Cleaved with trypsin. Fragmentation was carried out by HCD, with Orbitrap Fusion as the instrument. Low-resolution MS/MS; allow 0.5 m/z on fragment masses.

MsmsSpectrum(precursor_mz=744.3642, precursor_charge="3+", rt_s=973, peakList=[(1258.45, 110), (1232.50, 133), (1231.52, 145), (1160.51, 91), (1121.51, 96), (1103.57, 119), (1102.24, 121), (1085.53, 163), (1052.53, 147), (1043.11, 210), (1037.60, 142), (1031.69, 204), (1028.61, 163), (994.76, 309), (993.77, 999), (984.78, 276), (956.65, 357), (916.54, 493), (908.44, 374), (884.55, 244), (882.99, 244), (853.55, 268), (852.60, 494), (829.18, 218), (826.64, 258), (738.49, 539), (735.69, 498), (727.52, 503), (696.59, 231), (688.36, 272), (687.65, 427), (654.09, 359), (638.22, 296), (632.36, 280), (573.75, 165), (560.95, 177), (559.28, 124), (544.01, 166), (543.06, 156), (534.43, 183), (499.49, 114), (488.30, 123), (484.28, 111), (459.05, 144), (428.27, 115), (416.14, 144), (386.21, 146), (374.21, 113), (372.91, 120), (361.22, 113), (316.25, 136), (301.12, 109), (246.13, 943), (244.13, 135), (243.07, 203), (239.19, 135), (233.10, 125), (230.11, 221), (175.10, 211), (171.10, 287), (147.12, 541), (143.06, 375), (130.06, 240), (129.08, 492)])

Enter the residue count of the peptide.
A total of 21 residues.

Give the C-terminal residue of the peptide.
That is lysine (K).

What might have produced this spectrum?
AVTQKGNAMVEEGHFAAEDVK [almost certain]

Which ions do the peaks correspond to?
{"y1-H2O": 129.08, "a2": 143.06, "y1": 147.12, "b2": 171.10, "y2": 246.13, "y3": 361.22, "y6": 632.36, "y18^3": 654.09, "y19^3": 687.65, "precursor-H2O^3": 738.49, "y16^2": 852.60, "y8 or y17^2": 916.54, "b19^2": 993.77, "b20^2": 1043.11, "y10-NH3": 1085.53, "y11": 1231.52, "y11 13C": 1232.50}